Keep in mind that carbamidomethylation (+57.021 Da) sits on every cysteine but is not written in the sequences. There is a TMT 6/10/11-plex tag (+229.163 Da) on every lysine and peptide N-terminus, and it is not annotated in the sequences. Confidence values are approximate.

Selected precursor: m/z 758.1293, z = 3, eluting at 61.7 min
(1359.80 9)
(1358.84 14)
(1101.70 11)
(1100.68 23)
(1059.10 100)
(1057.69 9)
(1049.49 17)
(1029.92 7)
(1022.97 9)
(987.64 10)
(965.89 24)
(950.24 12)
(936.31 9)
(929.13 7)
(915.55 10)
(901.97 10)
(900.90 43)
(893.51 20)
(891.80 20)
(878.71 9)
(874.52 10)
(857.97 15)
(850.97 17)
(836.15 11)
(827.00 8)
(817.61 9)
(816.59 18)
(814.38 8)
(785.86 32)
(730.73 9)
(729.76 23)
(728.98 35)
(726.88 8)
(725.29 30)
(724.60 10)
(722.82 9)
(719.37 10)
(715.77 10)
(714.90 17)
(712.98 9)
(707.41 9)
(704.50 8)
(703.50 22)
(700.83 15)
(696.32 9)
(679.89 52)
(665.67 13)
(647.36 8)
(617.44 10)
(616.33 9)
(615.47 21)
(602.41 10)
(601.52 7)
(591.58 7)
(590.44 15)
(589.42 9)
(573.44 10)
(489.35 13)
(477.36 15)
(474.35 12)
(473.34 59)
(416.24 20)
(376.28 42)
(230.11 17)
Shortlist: {"LTEGELKQVLTEPK": "99%"}
Modifications: only the fixed ones
Formula: C94[13C]12H181N20[15N]3O30
Theoretical neutral mass: 2271.3658 Da
Share of listed intensity explained: 46%
From protein: ClpX-type ZB domain-containing protein (PECAL_1P31420, A0A8J2S721)
Protein positions: 421-434
Taxon: Pelagomonas calceolata
Order not shown by the fragments: T2-E3, G4-L6
Labelled peaks: y1 at 376.28 | y2 at 473.34 | y3 at 602.41 | y4 at 703.50 | y5 at 816.59 | y6 at 915.55 | y8++ at 700.83 | y11++ at 850.97 | y13++ at 965.89 | b3 at 573.44 | b7++ at 615.47 | b8++ at 679.89 | b9++ at 728.98 | b10++ at 785.86 | b11++ at 836.15 | b12++ at 900.90 | b11-H2O++ at 827.00 | b12-H2O++ at 891.80 | a2 at 416.24 | y2 iso1 at 474.35 | y4 iso1 at 704.50 | y5 iso1 at 817.61

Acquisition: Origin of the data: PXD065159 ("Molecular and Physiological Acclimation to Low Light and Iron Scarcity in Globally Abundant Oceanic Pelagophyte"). Sampled organism(s): Pelagomonas calceolata. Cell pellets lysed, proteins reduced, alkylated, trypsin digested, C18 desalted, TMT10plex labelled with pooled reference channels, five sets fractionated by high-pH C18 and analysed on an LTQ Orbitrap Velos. Recorded for this sample: strain: CCMP1756; material: cells; medium: Aquil synthetic seawater; mixed conditions: iron replete, deplete and resupply at high and low light, day and night, plus pooled reference; fraction: 4. Digest: trypsin. Recorded with CID fragmentation (instrument: LTQ Orbitrap Velos). Fragment masses are of low resolution, good to about 0.5 m/z.